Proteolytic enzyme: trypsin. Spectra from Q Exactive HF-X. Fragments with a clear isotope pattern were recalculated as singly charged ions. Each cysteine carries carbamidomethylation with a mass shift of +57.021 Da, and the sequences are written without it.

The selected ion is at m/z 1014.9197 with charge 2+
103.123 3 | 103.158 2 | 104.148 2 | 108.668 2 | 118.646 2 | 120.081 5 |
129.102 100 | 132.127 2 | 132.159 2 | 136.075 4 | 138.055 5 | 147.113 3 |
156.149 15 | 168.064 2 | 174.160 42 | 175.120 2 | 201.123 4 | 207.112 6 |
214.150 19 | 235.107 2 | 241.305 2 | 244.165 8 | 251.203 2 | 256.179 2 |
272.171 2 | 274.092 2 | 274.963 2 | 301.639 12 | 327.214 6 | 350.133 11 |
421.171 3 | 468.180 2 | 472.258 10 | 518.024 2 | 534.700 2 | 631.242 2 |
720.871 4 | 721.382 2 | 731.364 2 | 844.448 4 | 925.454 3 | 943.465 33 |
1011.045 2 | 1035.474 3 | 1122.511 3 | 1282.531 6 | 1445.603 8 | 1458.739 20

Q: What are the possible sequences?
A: SFDAYYCSGACQFPMPK [secure]

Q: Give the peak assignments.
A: {"129.102": "y1-H2O", "350.133": "b3", "472.258": "y4", "244.165": "y2", "1445.603": "y12", "1282.531": "y11", "207.112": "a2", "120.081": "imm. F", "136.075": "imm. Y", "147.113": "y1", "1122.511": "y10", "1035.474": "y9", "421.171": "b4", "235.107": "b2"}

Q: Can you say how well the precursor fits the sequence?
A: From the calculated m/z, 1014.9181, an error of +1.6 ppm follows.

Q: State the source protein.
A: Bone morphogenetic protein 3 (bmp3, Q7T2X7), residues 379 to 395 (not unique: other genes encoding it, 2).